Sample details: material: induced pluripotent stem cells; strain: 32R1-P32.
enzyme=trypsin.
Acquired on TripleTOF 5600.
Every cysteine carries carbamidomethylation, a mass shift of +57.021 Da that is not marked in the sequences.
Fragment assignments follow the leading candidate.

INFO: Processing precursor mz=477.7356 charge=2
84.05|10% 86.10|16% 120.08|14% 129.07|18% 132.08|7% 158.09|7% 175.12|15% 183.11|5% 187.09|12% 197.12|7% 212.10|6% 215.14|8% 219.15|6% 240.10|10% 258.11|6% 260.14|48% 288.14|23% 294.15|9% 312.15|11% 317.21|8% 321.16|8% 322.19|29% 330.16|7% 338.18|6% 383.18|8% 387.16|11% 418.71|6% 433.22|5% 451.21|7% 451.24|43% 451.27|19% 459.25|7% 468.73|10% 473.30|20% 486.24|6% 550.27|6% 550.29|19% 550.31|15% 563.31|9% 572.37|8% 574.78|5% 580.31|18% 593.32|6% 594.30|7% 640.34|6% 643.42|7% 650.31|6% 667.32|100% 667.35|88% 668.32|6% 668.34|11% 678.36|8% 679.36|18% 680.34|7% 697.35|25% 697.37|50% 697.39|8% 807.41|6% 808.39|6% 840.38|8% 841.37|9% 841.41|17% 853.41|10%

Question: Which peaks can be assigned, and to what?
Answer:
667.35,y5
260.14,a2
288.14,b2
451.27,y3
580.31,y4
86.10,L/I immonium
175.12,y1
853.41,y6
468.73,precursor-H2O^2
84.05,E-H2O immonium
321.16,y2-NH3
158.09,y1-NH3
650.31,y5-NH3
338.18,y2
418.71,y6-NH3^2

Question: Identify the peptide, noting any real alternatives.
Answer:
#1 TWSELYR (prob. 0.99)

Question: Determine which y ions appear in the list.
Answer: y1, y2, y3, y4, y5 and y6.

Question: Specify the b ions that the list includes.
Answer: b2.